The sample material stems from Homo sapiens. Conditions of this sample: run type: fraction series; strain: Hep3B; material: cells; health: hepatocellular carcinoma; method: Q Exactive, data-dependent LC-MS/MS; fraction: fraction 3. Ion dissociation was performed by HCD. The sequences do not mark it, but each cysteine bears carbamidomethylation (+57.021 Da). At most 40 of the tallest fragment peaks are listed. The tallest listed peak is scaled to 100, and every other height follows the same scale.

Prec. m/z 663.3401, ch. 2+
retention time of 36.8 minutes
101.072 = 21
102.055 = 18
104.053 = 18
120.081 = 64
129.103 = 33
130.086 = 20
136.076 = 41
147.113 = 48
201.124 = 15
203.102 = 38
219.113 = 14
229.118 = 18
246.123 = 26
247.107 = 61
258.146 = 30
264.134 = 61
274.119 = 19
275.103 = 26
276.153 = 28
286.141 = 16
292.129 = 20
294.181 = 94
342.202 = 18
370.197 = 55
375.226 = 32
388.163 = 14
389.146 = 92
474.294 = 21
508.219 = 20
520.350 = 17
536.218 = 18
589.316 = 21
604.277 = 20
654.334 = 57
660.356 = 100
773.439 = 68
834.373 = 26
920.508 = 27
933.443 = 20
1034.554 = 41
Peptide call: QYNFIADVVEK
P(correct): 99%
Calculated mass: 1324.6663 Da | Share of listed intensity explained: 73% | Organism: Homo sapiens
Peaks accounted for: 660.356 [y6] | 389.146 [b3-NH3] | 773.439 [y7] | 120.081 [immonium F] | 264.134 [a2] | 654.334 [prec-H2O(2+)] | 147.113 [y1] | 1034.554 [y9] | 136.076 [immonium Y] | 129.103 [y1-H2O] | 375.226 [y3] | 258.146 [y2-H2O] | 276.153 [y2] | 920.508 [y8] | 834.373 [b7-H2O] | 275.103 [b2-NH3] | 474.294 [y4] | 589.316 [y5] | 101.072 [a1] | 292.129 [b2] | 933.443 [b8-H2O] | 130.086 [y1-NH3] | 274.119 [b2-H2O] | 536.218 [b4-NH3] | 229.118 [int(VE)] | 102.055 [immonium E] | 286.141 [int(ADV)] | 201.124 [int(VE-CO)] | 388.163 [b3-H2O]